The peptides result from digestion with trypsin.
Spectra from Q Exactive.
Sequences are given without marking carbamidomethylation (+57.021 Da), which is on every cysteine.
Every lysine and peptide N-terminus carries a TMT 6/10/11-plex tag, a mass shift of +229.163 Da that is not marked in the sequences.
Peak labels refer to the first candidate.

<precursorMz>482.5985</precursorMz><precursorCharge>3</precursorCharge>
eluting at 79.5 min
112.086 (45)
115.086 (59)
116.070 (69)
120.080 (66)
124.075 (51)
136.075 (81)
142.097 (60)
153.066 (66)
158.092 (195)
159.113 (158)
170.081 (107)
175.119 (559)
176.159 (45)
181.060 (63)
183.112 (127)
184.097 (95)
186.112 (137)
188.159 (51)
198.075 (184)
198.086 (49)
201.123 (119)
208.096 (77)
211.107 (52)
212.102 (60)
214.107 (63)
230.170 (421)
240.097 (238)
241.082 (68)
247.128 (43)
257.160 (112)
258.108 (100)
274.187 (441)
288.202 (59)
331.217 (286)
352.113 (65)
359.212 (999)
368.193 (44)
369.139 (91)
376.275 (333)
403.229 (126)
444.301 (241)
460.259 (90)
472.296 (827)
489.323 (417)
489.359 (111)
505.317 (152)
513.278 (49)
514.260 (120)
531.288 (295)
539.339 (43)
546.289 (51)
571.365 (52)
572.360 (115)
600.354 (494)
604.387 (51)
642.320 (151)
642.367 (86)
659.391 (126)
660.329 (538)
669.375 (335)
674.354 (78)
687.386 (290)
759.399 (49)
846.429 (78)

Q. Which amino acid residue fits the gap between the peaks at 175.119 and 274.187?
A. The spacing of 99.068 matches valine (V), whose residue mass is 99.068.

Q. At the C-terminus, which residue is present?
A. That is arginine (R).

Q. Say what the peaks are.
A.
ion	m/z
y(1)	175.119
y(2)	274.187
y(3)	403.229
y(4)	531.288
y(5)	660.329
y(6)	759.399
y(7)	846.429
b(1)	359.212
b(2)	472.296
b(3)	600.354
b(4)	687.386
y(1)-NH3	158.092
y(2)-NH3	257.160
y(4)-H2O	513.278
y(4)-NH3	514.260
y(5)-H2O	642.320
b(4)-H2O	669.375
a(1)	331.217
a(2)	444.301
a(3)	572.360
a(4)	659.391
internal EQ-H2O	240.097
internal EQ	258.108
imm(R-NH3)	112.086
cleaved tag	230.170

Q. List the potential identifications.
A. ELQSVEQEVR
Posterior probability: 0.99
Alternatives: none close

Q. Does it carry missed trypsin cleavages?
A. It has none.

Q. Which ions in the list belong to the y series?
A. y1, y2, y3, y4, y5, y6 and y7.